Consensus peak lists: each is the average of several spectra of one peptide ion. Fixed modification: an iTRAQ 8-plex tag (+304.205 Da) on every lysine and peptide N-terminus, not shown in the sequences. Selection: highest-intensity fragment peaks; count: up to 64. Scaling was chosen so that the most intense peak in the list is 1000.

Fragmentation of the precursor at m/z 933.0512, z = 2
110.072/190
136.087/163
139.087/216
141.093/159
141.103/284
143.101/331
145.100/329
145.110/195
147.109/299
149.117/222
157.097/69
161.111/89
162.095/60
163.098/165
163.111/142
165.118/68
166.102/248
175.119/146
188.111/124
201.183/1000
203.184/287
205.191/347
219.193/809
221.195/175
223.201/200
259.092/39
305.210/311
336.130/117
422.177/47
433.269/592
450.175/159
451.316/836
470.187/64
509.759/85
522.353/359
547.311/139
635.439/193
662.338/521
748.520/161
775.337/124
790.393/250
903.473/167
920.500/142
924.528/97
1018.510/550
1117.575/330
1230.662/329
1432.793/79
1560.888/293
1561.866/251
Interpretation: QNDQIDVLLAK
Estimated confidence: 0.99
Modifications: only the fixed ones | Formula: C68[13C]14H141N21[15N]2O25 | Matched intensity: 39% | Order not fixed by the main ion series: none
Explained peaks: 451.32 [y1], 522.35 [y2], 635.44 [y3], 748.52 [y4], 433.27 [b1], 547.31 [b2], 662.34 [b3], 790.39 [b4], 903.47 [b5], 1018.51 [b6], 1117.58 [b7], 1230.66 [b8], 924.53 [p-NH3++], 305.21 [tag ion]

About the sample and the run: Source species: Escherichia coli. Precursors were fragmented using HCD.